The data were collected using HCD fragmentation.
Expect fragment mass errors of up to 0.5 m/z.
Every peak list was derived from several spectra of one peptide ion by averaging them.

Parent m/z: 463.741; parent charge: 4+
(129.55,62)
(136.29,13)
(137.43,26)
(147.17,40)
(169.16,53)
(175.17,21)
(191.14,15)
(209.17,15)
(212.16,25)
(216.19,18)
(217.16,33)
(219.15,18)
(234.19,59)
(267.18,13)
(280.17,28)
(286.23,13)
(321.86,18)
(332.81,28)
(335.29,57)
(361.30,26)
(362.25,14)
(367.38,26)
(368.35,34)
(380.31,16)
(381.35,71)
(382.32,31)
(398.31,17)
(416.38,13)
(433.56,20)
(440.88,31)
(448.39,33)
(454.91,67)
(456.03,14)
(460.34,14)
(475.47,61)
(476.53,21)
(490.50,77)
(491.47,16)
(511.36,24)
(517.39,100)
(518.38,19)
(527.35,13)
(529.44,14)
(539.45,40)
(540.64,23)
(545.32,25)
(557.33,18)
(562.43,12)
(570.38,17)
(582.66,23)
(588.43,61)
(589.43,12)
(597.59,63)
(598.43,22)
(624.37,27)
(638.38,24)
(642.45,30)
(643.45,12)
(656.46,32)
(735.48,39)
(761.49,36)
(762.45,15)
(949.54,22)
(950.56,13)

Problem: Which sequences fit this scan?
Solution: {"LMHEIHFAVDPNLTSK": "99%"}

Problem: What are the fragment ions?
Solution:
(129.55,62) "n/a"
(136.29,13) "n/a"
(137.43,26) "n/a"
(147.17,40) "y1"
(169.16,53) "n/a"
(175.17,21) "n/a"
(191.14,15) "n/a"
(209.17,15) "n/a"
(212.16,25) "n/a"
(216.19,18) "y2-H2O"
(217.16,33) "a2 or y2-NH3"
(219.15,18) "n/a"
(234.19,59) "y2"
(267.18,13) "n/a"
(280.17,28) "n/a"
(286.23,13) "n/a"
(321.86,18) "n/a"
(332.81,28) "n/a"
(335.29,57) "y3"
(361.30,26) "n/a"
(362.25,14) "n/a"
(367.38,26) "n/a"
(368.35,34) "n/a"
(380.31,16) "n/a"
(381.35,71) "b6++"
(382.32,31) "n/a"
(398.31,17) "n/a"
(416.38,13) "n/a"
(433.56,20) "n/a"
(440.88,31) "n/a"
(448.39,33) "y4"
(454.91,67) "b7++"
(456.03,14) "n/a"
(460.34,14) "n/a"
(475.47,61) "n/a"
(476.53,21) "n/a"
(490.50,77) "b8++"
(491.47,16) "n/a"
(511.36,24) "b4"
(517.39,100) "n/a"
(518.38,19) "n/a"
(527.35,13) "n/a"
(529.44,14) "n/a"
(539.45,40) "n/a"
(540.64,23) "n/a"
(545.32,25) "n/a"
(557.33,18) "n/a"
(562.43,12) "y5"
(570.38,17) "n/a"
(582.66,23) "n/a"
(588.43,61) "b10-H2O++"
(589.43,12) "n/a"
(597.59,63) "b10++"
(598.43,22) "n/a"
(624.37,27) "b5"
(638.38,24) "n/a"
(642.45,30) "y6-NH3"
(643.45,12) "y6-NH3 13C"
(656.46,32) "n/a"
(735.48,39) "n/a"
(761.49,36) "b6"
(762.45,15) "b6 13C"
(949.54,22) "n/a"
(950.56,13) "n/a"

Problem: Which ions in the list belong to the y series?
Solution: y1, y2, y3, y4 and y5.